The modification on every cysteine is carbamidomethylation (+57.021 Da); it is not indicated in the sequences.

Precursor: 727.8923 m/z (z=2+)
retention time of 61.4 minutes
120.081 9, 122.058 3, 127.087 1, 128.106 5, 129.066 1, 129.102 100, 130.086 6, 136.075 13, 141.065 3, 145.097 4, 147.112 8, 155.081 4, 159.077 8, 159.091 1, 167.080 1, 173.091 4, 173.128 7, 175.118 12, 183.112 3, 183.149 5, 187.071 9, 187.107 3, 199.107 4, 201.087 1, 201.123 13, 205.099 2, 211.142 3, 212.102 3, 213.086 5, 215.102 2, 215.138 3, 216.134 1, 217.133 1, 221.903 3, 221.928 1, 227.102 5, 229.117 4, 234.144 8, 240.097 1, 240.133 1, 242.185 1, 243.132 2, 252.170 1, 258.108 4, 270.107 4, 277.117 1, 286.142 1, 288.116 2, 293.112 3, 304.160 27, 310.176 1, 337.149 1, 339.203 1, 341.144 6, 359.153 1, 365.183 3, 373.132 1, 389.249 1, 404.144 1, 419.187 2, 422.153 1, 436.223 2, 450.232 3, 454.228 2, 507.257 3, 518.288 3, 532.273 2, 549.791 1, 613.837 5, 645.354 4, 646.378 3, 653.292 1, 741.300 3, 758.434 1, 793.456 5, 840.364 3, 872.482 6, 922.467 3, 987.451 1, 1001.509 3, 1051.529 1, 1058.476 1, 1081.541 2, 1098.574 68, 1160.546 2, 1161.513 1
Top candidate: DIKPENLLLDER
Confidence in the match: 95%
Runners-up: none found
Chemical formula: C63H107N17O22 | Calculated mass: 1453.7777 Da | Bond coverage: 9 of 11 | Measured neutral mass: 1453.770 Da | Order not shown by the fragments: D1-I2, P4-E5
Peak annotations: y1 175.118, y2 304.160, y3 419.187, y4 532.273, y5 645.354, y6 758.434, y7 872.482, y9 1098.574, y9^2+ 549.791, y10^2+ 613.837, b2 229.117, y9-17 1081.541, b3-18 339.203, a2 201.123, PEN internal 341.144, PENL internal 454.228

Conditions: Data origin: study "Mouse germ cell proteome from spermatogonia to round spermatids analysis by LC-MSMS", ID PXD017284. Species: Mus musculus. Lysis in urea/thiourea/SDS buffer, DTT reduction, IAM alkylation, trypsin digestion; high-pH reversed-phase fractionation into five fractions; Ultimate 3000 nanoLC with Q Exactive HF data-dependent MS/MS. Recorded for this sample: material: male germ cells; fraction: fraction 1. enzyme=trypsin. MS/MS on Q Exactive HF, fragmentation by HCD.